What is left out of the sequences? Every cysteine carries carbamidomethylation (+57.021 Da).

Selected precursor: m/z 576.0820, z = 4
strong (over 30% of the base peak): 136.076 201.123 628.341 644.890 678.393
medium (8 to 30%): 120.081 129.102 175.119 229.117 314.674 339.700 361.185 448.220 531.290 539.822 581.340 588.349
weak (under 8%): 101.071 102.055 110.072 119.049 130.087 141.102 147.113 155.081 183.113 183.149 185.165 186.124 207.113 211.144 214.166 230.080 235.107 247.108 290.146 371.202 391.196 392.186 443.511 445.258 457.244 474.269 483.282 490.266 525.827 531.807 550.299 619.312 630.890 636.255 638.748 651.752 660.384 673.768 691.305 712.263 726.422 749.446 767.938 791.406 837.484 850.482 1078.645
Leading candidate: KQLVRPDQLPIYTAPPLHSK
Conf.: 99%
PTMs: none; Calculated monoisotopic mass: 2300.3005 Da; Bond coverage: 9 of 19; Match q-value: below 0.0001; Organism: Mus musculus
Explained peaks:
| m/z | ion |
|---|---|
| 136.076 | imm(Y) |
| 678.393 | y6 |
| 644.890 | b11^2 |
| 539.822 | b9^2 |
| 588.349 | b10^2 |
| 581.340 | y5 |
| 129.102 | y1-18 |
| 339.700 | y6^2 |
| 120.081 | b2-18^2 |
| 183.149 | int. LP-28 |
| 147.113 | y1 |
| 110.072 | imm(H) |
| 483.282 | b8^2 |
| 1078.645 | b9 |
| 767.938 | b13-18^2 |
| 726.422 | b12^2 |
| 371.202 | y3 |
| 474.269 | b8-18^2 |
| 660.384 | y6-18 |
| 211.144 | int. LP |
| 850.482 | y8 |
| 445.258 | int. PPLH |
| 130.087 | y1-17 |
| 101.071 | imm(Q) |

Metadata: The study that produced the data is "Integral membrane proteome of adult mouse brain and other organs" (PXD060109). Species sampled: Mus musculus. Conditions of this sample: genotype: wild type; material: skeletal muscle; extract: integral membrane fraction (carbonate-extracted); time: adult. enzyme=trypsin.